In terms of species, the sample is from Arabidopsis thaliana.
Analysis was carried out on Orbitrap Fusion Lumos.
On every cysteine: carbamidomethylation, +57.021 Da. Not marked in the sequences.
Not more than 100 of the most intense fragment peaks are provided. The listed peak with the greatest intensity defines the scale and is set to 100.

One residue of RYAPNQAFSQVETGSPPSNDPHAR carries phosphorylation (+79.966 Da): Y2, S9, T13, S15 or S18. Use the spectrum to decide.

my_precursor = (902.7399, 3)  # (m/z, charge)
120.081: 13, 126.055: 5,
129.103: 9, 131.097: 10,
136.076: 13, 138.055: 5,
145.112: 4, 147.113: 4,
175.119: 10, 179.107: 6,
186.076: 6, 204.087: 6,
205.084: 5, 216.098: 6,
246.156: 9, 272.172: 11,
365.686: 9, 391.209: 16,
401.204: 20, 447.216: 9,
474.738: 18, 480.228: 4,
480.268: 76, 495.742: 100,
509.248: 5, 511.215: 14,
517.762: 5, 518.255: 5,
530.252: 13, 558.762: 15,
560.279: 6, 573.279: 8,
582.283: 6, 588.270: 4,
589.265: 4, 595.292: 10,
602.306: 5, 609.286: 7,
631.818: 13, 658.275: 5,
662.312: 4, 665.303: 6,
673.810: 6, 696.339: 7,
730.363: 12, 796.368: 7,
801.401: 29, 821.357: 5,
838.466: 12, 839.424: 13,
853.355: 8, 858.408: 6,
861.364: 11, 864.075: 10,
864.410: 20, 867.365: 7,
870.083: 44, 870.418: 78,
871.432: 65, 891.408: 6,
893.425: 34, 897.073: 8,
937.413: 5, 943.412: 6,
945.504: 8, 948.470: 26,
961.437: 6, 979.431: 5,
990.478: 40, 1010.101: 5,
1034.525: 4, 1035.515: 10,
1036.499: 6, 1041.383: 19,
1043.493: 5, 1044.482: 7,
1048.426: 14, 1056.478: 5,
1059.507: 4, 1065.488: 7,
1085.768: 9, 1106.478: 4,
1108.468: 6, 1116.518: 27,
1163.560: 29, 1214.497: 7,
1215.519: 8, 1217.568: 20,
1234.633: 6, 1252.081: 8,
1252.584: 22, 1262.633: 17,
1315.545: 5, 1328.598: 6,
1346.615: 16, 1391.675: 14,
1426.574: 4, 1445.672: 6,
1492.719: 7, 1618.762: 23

Position of the modification: S15. Written out: RYAPNQAFSQVETGS[+79.9663]PPSNDPHAR. A modification at S15 accounts for y11 at 1214.497 and b13 at 1492.719, whereas one at T13 does not. y9++ at 495.742, y8 at 893.425 and y9 at 990.478: consistent with S15, not with S18. Evidence: b10 at 1163.560, b11 at 1262.633 and b12 at 1391.675. Fits S15. Does not fit S9.

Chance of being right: 99%
Annotation:
m/z 175.119: y1
m/z 246.156: y2
m/z 480.268: y4
m/z 595.292: y5
m/z 796.368: y7
m/z 893.425: y8
m/z 447.216: y8++
m/z 990.478: y9
m/z 495.742: y9++
m/z 1214.497: y11
m/z 1315.545: y12
m/z 658.275: y12++
m/z 391.209: b3
m/z 602.306: b5
m/z 730.363: b6
m/z 365.686: b6++
m/z 801.401: b7
m/z 401.204: b7++
m/z 948.470: b8
m/z 474.738: b8++
m/z 518.255: b9++
m/z 1163.560: b10
m/z 582.283: b10++
m/z 1262.633: b11
m/z 631.818: b11++
m/z 1391.675: b12
m/z 696.339: b12++
m/z 1492.719: b13
m/z 1059.507: y10-H3PO4
m/z 530.252: y10-H3PO4++
m/z 1116.518: y11-H3PO4
m/z 558.762: y11-H3PO4++
m/z 1217.568: y12-H3PO4
m/z 609.286: y12-H3PO4++
m/z 1346.615: y13-H3PO4
m/z 1426.574: y13-H2O
m/z 673.810: y13-H3PO4++
m/z 1445.672: y14-H3PO4
m/z 509.248: b9-H2O++
m/z 573.279: b10-H2O++
m/z 1618.762: b15-H3PO4
m/z 858.408: b16-H3PO4++
m/z 1234.633: a11
m/z 870.083: precursor-H3PO4+++
m/z 897.073: precursor-NH3+++
m/z 216.098: internal SQ
m/z 511.215: internal PPSND
m/z 120.081: immonium F
m/z 136.076: immonium Y
m/z 870.418: precursor-H3PO4+++ isotope
m/z 1215.519: y11 isotope